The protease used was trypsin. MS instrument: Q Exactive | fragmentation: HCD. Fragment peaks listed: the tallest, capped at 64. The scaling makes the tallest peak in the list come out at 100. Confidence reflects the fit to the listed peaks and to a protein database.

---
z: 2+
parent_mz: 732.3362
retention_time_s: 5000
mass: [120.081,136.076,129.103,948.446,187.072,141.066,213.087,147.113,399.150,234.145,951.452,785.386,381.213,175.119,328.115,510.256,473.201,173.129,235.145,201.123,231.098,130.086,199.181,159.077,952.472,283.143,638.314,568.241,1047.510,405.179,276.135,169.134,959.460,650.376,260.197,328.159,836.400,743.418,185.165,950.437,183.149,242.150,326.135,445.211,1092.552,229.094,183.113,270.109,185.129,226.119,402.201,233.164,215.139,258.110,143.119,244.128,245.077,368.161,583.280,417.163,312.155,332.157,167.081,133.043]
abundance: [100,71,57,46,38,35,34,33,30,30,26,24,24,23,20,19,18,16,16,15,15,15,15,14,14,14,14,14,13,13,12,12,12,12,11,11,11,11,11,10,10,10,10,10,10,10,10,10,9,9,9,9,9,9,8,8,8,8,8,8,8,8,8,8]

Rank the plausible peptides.
ADETVYFQEFSK
Estimated confidence: 99%

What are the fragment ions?
147.113  y1+
234.145  y2+
381.213  y3+
510.256  y4+
638.314  y5+
785.386  y6+
948.446  y7+
1047.510  y8+
187.072  b2+
417.163  b4+
129.103  y1-H2O+
130.086  y1-NH3+
399.150  b4-H2O+
159.077  a2+
173.129  TV-CO internal
183.113  TV-H2O internal
201.123  TV internal
213.087  ET-H2O internal
231.098  ET internal
245.077  DE internal
258.110  QE internal
276.135  FQ internal
405.179  FQE internal
568.241  YFQE internal
120.081  immonium F
136.076  immonium Y

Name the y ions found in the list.
y1, y2, y3, y4, y5, y6, y7 and y8.

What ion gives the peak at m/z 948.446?
m/z 948.446 is y7+: the last 7 residues (YFQEFSK), charge 1+.

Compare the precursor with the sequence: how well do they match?
The theoretical value, m/z 732.3381, yields a relative error of -2.6 ppm.

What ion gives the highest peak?
The peak at m/z 120.081 is assigned to immonium F, which represents the immonium ion of phenylalanine.